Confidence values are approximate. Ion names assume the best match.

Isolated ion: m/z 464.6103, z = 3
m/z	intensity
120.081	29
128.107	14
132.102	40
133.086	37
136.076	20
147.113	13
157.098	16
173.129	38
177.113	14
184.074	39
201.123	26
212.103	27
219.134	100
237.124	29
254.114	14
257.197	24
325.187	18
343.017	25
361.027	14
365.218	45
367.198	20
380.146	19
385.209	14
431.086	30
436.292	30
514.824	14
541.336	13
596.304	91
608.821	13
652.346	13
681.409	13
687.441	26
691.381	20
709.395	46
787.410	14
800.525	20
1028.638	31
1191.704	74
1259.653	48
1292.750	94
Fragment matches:
mz,ion
147.113,y1
687.441,y6
800.525,y7
1028.638,y9
514.824,y9^2+
1191.704,y10
1292.750,y11
201.123,b2
541.336,y5-H2O
173.129,a2
380.146,internal TYD
136.076,immonium Y
Top candidate: VTYDLIKDALLK [99%]
PTMs: none
Formula: C65H110N14O19
Calculated mass: 1390.8072 Da
Mass error: +1.4 ppm
Intensity explained: 32%
Cleavages seen: 6 of 11

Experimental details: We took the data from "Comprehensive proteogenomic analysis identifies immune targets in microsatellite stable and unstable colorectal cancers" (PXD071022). Species of origin: Homo sapiens. The sample: material: primary tumor tissue (colon); clinical group: colorectal adenocarcinoma; extract: HLA class I peptides (W6/32 immunoprecipitation). No enzymatic digestion preceded the measurement of these peptides. Instrument = Orbitrap Ascend.